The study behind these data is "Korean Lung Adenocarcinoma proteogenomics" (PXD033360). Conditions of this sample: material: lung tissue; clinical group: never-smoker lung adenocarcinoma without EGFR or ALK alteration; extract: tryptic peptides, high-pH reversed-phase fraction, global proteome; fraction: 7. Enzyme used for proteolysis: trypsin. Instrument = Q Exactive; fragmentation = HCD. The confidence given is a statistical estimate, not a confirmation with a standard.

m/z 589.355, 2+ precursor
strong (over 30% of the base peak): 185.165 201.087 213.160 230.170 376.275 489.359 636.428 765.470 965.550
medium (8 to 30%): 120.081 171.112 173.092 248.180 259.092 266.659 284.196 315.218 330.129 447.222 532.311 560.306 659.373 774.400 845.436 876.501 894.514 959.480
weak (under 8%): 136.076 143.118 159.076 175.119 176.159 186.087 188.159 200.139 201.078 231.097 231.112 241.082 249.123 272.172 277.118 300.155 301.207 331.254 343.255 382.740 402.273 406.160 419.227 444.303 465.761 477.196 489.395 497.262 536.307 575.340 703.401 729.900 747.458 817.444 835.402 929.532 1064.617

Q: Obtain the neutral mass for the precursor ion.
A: 1176.695 Da, i.e. (m/z − 1.00728) × 2.

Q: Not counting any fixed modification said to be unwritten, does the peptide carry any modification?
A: Yes, a TMT 6/10/11-plex tag on K8.

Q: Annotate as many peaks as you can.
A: y1 = 376.275 | a2 = 185.165 | y2 = 489.359 | y3 = 636.428 | b2 = 213.160 | tag ion = 230.170 | y6 = 965.550 | y4 = 765.470 | int AE = 201.087 | int AEE = 330.129 | int AE-CO = 173.092 | y5 = 894.514 | imm F = 120.081 | b3 = 284.196 | int VA = 171.112 | int EE = 259.092 | y5-H2O = 876.501 | int VAE = 300.155 | y4-H2O = 747.458 | int EE-H2O = 241.082 | int EF = 277.118 | y7 = 1064.617 | int AEEF = 477.196 | int EE-CO = 231.097 | int EF-CO = 249.123 | int EEF = 406.160 | int VA-CO = 143.118

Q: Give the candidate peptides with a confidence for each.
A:
* IVAEEFLK(tmt) (very high, 99%)

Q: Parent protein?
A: Actin-related protein 2/3 complex subunit 4 (ARPC4, P59998), residues 159 to 166.